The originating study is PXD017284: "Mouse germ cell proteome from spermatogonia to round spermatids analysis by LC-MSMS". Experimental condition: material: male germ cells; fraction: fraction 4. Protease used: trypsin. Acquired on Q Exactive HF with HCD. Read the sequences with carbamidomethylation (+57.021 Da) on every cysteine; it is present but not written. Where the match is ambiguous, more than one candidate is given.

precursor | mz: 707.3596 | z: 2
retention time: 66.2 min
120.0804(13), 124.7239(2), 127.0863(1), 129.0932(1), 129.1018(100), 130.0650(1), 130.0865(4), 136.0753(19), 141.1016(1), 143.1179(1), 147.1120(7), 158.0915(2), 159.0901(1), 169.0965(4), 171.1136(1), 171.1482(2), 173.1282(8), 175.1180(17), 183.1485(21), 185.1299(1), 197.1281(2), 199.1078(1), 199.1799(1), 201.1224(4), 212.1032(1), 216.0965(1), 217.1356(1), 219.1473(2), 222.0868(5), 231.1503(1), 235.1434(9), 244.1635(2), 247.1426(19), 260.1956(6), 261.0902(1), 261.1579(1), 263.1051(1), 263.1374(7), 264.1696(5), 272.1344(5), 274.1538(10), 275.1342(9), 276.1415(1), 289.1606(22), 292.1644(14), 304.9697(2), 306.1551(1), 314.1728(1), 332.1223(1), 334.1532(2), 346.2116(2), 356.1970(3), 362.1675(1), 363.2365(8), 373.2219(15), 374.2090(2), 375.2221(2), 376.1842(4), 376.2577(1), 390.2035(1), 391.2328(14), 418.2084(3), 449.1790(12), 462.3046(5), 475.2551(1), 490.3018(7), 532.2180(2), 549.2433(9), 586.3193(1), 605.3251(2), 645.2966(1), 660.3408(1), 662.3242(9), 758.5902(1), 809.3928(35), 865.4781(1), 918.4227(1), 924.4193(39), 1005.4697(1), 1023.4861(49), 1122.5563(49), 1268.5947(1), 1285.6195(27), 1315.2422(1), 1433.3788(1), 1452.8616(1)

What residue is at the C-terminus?
R (arginine).

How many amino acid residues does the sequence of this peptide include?
11 residues in total.

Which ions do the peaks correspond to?
175.12: y1, 289.16: y2, 549.24: y4, 662.32: y5, 809.39: y6, 924.42: y7, 1023.49: y8, 1122.56: y9, 1285.62: y10, 292.16: b2, 391.23: b3, 490.30: b4, 605.33: b5, 865.48: b7, 158.09: y1-NH3, 272.13: y2-NH3, 532.22: y4-NH3, 645.30: y5-NH3, 1005.47: y8-H2O, 1268.59: y10-NH3, 274.15: b2-H2O, 275.13: b2-NH3, 373.22: b3-H2O, 374.21: b3-NH3, 264.17: a2, 363.24: a3, 462.30: a4, 235.14: int. YV-CO, 261.09: int. ME, 261.16: int. FL, 263.14: int. YV, 362.17: int. VDF, 376.18: int. DFL, 475.26: int. VDFL, 120.08: immonium F, 136.08: immonium Y

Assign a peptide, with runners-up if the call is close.
KYVVDFLMENR, probability 99%

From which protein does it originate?
Translation initiation factor eIF2B subunit gamma (Eif2b3, B1AUN2), residues 209 to 219.